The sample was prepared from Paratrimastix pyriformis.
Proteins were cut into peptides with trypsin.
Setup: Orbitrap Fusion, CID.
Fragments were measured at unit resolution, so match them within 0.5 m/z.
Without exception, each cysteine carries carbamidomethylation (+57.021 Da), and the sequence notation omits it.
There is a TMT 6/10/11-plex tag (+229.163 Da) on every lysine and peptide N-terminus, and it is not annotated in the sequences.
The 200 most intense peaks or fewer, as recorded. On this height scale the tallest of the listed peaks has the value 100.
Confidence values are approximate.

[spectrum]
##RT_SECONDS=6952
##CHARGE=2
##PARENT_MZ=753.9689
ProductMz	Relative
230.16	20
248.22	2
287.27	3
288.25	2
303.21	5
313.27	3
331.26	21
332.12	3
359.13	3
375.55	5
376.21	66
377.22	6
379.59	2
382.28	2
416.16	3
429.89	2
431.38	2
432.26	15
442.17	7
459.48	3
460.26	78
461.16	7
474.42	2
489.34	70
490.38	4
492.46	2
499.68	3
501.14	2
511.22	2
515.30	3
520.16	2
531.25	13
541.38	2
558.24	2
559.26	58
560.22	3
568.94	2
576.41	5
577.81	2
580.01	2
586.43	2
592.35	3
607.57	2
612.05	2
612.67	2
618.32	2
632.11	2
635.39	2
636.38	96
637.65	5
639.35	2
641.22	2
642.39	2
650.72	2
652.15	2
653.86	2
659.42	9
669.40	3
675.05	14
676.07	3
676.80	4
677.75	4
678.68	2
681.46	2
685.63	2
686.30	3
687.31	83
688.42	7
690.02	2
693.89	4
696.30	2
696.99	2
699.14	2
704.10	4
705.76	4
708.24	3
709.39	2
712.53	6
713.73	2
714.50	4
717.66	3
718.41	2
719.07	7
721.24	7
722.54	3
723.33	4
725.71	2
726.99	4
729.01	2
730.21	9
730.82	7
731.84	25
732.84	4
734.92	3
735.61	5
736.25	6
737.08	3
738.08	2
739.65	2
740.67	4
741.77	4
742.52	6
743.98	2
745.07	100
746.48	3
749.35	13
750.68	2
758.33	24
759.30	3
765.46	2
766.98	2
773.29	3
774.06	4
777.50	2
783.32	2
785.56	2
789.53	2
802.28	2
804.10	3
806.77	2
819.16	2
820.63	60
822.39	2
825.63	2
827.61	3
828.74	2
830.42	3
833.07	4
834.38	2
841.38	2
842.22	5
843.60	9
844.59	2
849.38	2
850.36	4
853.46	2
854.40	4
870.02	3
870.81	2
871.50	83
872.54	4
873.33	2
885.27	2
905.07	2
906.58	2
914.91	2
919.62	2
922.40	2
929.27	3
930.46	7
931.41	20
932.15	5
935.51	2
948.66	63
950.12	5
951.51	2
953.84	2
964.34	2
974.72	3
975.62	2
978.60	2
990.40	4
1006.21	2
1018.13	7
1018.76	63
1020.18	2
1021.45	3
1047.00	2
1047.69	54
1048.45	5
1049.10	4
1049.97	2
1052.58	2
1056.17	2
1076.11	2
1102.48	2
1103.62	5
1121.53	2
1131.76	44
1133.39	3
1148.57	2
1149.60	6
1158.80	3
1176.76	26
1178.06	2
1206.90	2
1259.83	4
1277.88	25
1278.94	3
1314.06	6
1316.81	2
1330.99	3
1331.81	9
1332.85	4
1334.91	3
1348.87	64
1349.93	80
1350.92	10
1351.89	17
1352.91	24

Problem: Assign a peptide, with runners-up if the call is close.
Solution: TEVQALFLK
Probability: 0.99

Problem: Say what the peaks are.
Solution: 303.21 is a1 | 331.26 is b1 | 376.21 is y1 | 377.22 is y1 isotope | 432.26 is a2 | 442.17 is b2-H2O | 460.26 is b2 | 461.16 is b2 isotope | 489.34 is y2 | 490.38 is y2 isotope | 531.25 is a3 | 541.38 is b3-H2O | 559.26 is b3 | 560.22 is b3 isotope | 636.38 is y3 | 659.42 is a4 | 669.40 is b4-H2O | 687.31 is b4 | 688.42 is b4 isotope | 745.07 is parent-H2O++ | 749.35 is y4 | 758.33 is b5 | 759.30 is b5 isotope | 820.63 is y5 | 843.60 is a6 | 853.46 is b6-H2O | 871.50 is b6 | 872.54 is b6 isotope | 948.66 is y6 | 1018.76 is b7 | 1047.69 is y7 | 1131.76 is b8 | 1176.76 is y8

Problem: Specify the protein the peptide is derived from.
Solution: Adenylate kinase 2 (PAPYR_5183, A0ABQ8UI60), residues 113 to 121.

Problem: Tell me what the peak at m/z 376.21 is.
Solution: The peak at m/z 376.21 belongs to y1, i.e. the last residue (K), charge 1+.

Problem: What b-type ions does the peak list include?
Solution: b1, b2, b3, b4, b5, b6, b7 and b8.

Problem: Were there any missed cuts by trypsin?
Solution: None were missed.